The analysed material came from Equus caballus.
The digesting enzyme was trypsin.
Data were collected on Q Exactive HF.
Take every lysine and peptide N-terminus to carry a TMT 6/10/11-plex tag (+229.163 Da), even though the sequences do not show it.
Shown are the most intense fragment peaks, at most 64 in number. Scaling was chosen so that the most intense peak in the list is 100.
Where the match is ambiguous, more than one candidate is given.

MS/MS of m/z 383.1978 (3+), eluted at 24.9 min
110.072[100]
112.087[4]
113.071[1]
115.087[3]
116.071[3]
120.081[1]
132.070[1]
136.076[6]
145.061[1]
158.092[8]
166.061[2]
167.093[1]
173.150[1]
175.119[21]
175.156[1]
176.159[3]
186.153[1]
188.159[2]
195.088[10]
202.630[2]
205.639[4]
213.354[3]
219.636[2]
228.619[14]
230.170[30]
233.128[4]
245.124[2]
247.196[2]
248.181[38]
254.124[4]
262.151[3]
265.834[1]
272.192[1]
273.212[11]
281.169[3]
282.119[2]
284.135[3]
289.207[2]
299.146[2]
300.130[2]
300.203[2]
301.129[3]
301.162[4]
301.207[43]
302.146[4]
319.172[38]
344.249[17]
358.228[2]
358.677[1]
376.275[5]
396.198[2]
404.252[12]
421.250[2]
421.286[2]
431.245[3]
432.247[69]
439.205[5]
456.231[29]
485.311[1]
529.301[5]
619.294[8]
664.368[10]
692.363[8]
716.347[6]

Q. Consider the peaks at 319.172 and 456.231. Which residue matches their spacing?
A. A difference of 137.059 is observed; it matches histidine (H), residue mass 137.059.

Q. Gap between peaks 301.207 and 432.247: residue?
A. The gap amounts to 131.040; the matching residue is methionine (M) at residue mass 131.040.

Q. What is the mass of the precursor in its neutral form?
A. 1146.572 Da, which is the difference m/z − 1.00728 multiplied by 3.

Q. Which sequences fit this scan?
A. AMPYHGSR (confident, 99%)

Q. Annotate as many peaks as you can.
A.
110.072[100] [Imm-H]
112.087[4] [Imm-R-NH3]
113.071[1] [?]
115.087[3] [?]
116.071[3] [?]
120.081[1] [?]
132.070[1] [?]
136.076[6] [Imm-Y]
145.061[1] [internal-GS]
158.092[8] [y1-NH3]
166.061[2] [?]
167.093[1] [internal-HG-CO]
173.150[1] [?]
175.119[21] [y1]
175.156[1] [?]
176.159[3] [?]
186.153[1] [?]
188.159[2] [?]
195.088[10] [internal-HG]
202.630[2] [?]
205.639[4] [?]
213.354[3] [?]
219.636[2] [?]
228.619[14] [y4++]
230.170[30] [intact tag]
233.128[4] [?]
245.124[2] [y2-NH3]
247.196[2] [?]
248.181[38] [?]
254.124[4] [?]
262.151[3] [y2]
265.834[1] [?]
272.192[1] [?]
273.212[11] [a1]
281.169[3] [?]
282.119[2] [internal-HGS]
284.135[3] [?]
289.207[2] [?]
299.146[2] [?]
300.130[2] [?]
300.203[2] [?]
301.129[3] [internal-YH]
301.162[4] [y3-H2O]
301.207[43] [b1]
302.146[4] [y3-NH3]
319.172[38] [y3]
344.249[17] [?]
358.228[2] [?]
358.677[1] [y6++]
376.275[5] [?]
396.198[2] [?]
404.252[12] [a2]
421.250[2] [?]
421.286[2] [?]
431.245[3] [?]
432.247[69] [b2]
439.205[5] [y4-NH3]
456.231[29] [y4]
485.311[1] [?]
529.301[5] [b3]
619.294[8] [y5]
664.368[10] [a4]
692.363[8] [b4]
716.347[6] [y6]